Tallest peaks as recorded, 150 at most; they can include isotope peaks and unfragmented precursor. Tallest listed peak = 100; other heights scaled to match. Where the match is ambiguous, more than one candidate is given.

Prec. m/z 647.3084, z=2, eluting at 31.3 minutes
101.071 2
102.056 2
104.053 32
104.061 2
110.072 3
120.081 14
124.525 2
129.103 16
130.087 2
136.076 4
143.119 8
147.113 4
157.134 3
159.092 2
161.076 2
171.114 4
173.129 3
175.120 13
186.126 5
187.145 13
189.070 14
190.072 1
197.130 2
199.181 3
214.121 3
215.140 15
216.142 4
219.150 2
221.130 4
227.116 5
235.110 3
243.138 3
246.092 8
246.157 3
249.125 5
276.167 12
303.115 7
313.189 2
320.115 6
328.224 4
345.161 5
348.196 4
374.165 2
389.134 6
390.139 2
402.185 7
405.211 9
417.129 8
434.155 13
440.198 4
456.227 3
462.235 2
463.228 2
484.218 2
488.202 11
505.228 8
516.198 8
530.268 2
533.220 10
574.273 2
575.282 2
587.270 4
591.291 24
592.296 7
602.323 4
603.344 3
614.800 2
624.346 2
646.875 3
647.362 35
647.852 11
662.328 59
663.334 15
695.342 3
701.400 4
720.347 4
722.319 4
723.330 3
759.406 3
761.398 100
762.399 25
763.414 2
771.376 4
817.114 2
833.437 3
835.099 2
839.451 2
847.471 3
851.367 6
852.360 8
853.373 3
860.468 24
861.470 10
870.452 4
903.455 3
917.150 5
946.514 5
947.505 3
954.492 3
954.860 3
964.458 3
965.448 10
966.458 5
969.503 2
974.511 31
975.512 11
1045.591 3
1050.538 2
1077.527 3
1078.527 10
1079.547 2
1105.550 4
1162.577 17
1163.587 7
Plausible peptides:
1) MGMNVVAWETR	near certain, 99%
Modifications: none; Calculated mass: 1292.6006 Da; Precursor error: +1.3 ppm; Matched intensity: 60%; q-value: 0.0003; Protein match: ATP synthase (SAMN02745219_02099, A0A1M6HU19); Protein positions: 65-75; Stretches of unproven order: none
Fragment ions:
102.056 → imm E
104.053 → imm M
143.119 → int VA-CO
159.092 → imm W
161.076 → a(2)
171.114 → int VA
175.120 → y(1)
186.126 → int NV-CO
189.070 → b(2)
190.072 → b(2) M+1
214.121 → int NV
246.092 → int MN
276.167 → y(2)
303.115 → int GMN
313.189 → int NVV
320.115 → b(3)
345.161 → int MNV
402.185 → int GMNV
405.211 → y(3)
417.129 → b(4)-NH3
434.155 → b(4)
505.228 → a(5)
516.198 → b(5)-NH3
533.220 → b(5)
591.291 → y(4)
592.296 → y(4) M+1
662.328 → y(5)
663.334 → y(5) M+1
761.398 → y(6)
762.399 → y(6) M+1
860.468 → y(7)
861.470 → y(7) M+1
974.511 → y(8)
975.512 → y(8) M+1
1105.550 → y(9)
1162.577 → y(10)
1163.587 → y(10) M+1

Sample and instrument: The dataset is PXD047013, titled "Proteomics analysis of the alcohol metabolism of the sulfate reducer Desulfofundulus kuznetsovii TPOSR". Species: Desulfofundulus sp. TPOSR. Experimental condition: strain: TPOSR (DSM 110707); genome: GCF_011393055.1; material: cells; treatment: lactate (20 mM) as electron donor; time: mid-exponential phase. The proteins were cleaved with trypsin. MS2 spectra: HCD, acquired on Orbitrap Exploris 480.